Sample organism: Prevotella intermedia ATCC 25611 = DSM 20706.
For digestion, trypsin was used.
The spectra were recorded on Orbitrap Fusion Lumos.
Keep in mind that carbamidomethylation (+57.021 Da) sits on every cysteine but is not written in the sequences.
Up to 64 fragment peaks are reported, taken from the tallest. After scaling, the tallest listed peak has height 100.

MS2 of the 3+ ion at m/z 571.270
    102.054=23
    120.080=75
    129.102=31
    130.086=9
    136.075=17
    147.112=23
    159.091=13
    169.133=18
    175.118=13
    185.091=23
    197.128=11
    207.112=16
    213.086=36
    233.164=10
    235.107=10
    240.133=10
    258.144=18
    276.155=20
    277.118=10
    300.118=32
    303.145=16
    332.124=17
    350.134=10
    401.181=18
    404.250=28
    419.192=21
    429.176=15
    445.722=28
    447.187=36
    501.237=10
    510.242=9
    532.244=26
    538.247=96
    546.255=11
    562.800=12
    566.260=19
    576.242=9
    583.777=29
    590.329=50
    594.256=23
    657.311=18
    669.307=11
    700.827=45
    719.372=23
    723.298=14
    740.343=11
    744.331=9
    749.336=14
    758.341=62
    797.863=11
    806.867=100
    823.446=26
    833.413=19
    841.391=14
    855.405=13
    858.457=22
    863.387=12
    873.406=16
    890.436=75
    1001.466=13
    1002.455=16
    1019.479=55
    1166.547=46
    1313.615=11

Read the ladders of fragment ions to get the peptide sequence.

The precursor ion (m/z 571.270, charge 3+) has a neutral mass of 1710.788 Da.

y-ion series, C-terminus onward, starting at 19.018 (water plus a proton):
y1 147.112: +128.094 = K
y2 276.155: +129.043 = E
y3 404.250: +128.095 = K
y4 590.329: +186.079 = W
y5 719.372: +129.043 = E
y6 833.413: +114.041 = N
y7 890.436: +57.023 = G
y8 1019.479: +129.043 = E
y9 1166.547: +147.068 = F
y10 1313.615: +147.068 = F
Last y ion to MH+: 398.18 = a stretch that the mass alone does not identify

b ions, from the N-terminus, starting at a proton (1.007):
b2 197.128: +196.121 = a gap that could be P + V
b? 546.255: +349.127 = a gap that could be W + Y

Across the two ladders, b 197.128 to the complement of y 1313.615: 202.06 = a gap that could be A + M, or D + S

Together the steps give [196.121 Da][202.06 Da]FFEGNEWKEK, with each open stretch written as its mass.

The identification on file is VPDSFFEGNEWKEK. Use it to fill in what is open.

The gap of 196.121 is VP, calculated 196.121.
The gap of 202.06 is DS, calculated 202.059.
Its calculated mass is 1710.789 Da, and the precursor gives 1710.788.

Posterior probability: 99%
Assignments:
mz,ion
147.112,y1 +K
276.155,y2 +E
404.250,y3 +K
590.329,y4 +W
719.372,y5 +E
833.413,y6 +N
890.436,y7 +G
445.722,y7++
1019.479,y8 +E
510.242,y8++
1166.547,y9 +F
583.777,y9++
1313.615,y10 +F
657.311,y10++
700.827,y11++ +S
758.341,y12++ +D
806.867,y13++ +P
538.247,y13+++
197.128,b2 +VP
546.255,b5 +DSF
129.102,y1-H2O
130.086,y1-NH3
258.144,y2-H2O
873.406,y7-NH3
1001.466,y8-H2O
1002.455,y8-NH3
501.237,y8-H2O++
749.336,y12-H2O++
797.863,y13-H2O++
169.133,a2
185.091,internal PD-CO
207.112,internal SF-CO
213.086,internal PD
235.107,internal SF
277.118,internal FE
300.118,internal PDS
332.124,internal DSF-H2O
350.134,internal DSF
447.187,internal PDSF
594.256,internal PDSFF
723.298,internal PDSFFE
102.054,imm(E)
120.080,imm(F)
159.091,imm(W)